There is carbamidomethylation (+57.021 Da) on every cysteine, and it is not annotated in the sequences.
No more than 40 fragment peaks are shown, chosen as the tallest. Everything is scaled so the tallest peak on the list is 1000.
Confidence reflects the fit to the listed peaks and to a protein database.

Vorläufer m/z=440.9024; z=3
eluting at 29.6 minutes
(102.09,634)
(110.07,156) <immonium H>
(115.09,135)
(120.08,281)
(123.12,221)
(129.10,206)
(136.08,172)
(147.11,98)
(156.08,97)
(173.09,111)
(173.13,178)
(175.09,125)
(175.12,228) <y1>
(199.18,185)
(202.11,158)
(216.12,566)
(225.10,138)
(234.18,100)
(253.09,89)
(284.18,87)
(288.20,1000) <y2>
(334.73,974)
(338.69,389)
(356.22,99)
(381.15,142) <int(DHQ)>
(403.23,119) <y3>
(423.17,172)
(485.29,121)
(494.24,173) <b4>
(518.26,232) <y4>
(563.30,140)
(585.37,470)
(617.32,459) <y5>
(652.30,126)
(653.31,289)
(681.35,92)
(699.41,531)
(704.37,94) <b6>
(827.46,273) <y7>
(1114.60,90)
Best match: LDHQPIVDDIR [99%]
Chemical formula: C57H93N17O19; Theoretical neutral mass: 1319.6834 Da; Mass error: +1.5 ppm; Backbone bonds with an ion: 6 of 10; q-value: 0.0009; Protein's organism: Mycobacterium tuberculosis; Residues the ladder does not order: L1-Q4, P5-I6

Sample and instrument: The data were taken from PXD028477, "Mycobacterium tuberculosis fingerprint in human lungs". Species in the dataset: Homo sapiens and Mycobacterium tuberculosis H37Rv. Sample conditions: material: exhaled breath condensate; extract: total protein, trypsin digest. The protease used was trypsin. The spectra were recorded on Q Exactive HF-X.